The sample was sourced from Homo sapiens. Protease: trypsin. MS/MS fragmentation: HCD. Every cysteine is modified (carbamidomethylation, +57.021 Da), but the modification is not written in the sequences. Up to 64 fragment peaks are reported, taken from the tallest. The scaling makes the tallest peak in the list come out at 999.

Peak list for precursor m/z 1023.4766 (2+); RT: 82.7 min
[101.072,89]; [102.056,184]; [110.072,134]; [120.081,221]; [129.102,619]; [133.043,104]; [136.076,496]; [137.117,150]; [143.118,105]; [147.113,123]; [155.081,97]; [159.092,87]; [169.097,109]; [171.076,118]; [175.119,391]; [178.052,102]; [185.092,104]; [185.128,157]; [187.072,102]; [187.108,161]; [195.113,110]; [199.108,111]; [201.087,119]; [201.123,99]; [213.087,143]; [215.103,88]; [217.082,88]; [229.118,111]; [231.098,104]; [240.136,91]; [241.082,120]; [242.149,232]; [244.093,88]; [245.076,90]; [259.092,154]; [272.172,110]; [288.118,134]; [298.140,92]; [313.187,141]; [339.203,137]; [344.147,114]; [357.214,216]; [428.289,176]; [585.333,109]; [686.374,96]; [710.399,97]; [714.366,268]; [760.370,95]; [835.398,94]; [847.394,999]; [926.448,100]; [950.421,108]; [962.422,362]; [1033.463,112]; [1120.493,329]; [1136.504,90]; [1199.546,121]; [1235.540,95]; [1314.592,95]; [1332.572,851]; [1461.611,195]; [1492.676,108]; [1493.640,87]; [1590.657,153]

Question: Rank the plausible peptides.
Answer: KLDVEEPDSAN[Deamidated]SSFYSTR (0.99)

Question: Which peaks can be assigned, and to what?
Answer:
- y1, 175.119
- y6, 760.370
- y7, 847.394
- y8, 962.422
- y9, 1033.463
- y10, 1120.493
- y12, 1332.572
- y13, 1461.611
- y14, 1590.657
- b3, 357.214
- b6, 714.366
- b8, 926.448
- b11, 1199.546
- y17-H2O++, 950.421
- b3-H2O, 339.203
- a6, 686.374
- int(PD-CO), 185.092
- int(AN[Deamidated]), 187.072
- int(DV-CO), 187.108
- int(LD-CO), 201.123
- int(PD), 213.087
- int(DV), 215.103
- int(LD), 229.118
- int(EE-CO), 231.098
- int(EE-H2O), 241.082
- int(EE), 259.092
- int(DVE), 344.147
- imm E, 102.056
- imm F, 120.081
- imm Y, 136.076